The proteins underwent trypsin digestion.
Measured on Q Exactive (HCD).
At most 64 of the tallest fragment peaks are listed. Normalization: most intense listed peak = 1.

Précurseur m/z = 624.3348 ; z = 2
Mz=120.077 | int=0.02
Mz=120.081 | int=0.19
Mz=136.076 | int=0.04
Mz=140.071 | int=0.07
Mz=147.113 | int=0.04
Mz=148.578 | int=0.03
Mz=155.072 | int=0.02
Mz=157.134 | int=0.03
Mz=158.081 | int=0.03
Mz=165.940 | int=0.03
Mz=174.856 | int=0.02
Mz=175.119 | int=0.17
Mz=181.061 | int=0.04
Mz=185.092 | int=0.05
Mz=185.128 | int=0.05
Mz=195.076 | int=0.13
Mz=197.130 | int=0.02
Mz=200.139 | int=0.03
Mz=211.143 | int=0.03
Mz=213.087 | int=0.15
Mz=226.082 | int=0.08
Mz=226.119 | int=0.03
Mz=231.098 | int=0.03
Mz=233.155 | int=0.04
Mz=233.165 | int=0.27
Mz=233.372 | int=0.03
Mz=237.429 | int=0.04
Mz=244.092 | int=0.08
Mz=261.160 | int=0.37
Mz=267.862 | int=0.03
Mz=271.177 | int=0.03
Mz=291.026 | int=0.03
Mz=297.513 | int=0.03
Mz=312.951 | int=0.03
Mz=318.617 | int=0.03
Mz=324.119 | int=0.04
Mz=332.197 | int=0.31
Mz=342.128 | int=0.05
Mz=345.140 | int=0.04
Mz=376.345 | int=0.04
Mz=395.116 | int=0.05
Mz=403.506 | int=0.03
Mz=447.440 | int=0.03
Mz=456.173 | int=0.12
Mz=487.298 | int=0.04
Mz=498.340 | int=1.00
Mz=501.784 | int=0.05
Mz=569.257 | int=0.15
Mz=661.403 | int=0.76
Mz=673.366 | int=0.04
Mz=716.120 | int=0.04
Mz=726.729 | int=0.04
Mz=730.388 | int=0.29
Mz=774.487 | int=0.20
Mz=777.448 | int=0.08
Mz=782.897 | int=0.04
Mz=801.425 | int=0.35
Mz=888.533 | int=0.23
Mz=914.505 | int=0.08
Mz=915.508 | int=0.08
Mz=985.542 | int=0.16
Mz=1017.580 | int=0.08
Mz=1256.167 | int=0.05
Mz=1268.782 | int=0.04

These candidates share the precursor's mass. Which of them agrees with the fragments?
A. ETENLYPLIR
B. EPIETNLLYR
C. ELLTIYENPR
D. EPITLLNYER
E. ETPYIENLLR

Best fit: A
The b and y ions that match come to 7 for A, 1 for B, 1 for C, 1 for D and 3 for E.

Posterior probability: 0.99
Fragment annotation:
- 136.076: immonium Y
- 175.119: y_1
- 211.143: int. PL
- 213.087: b_2-H2O
- 226.082: int. EN-H2O
- 231.098: b_2
- 244.092: int. EN
- 271.177: y_2-NH3
- 342.128: b_3-H2O
- 345.140: int. TEN
- 456.173: b_4-H2O
- 498.340: y_4
- 569.257: b_5-H2O
- 661.403: y_5
- 774.487: y_6
- 888.533: y_7
- 1017.580: y_8
Probably co-isolated: LFALAGGEQALR (2+), giving b_2 261.160, b_3 332.197, y_4 487.298, y_6 673.366, y_7 730.388, y_8 801.425, y_9 914.505, y_10 985.542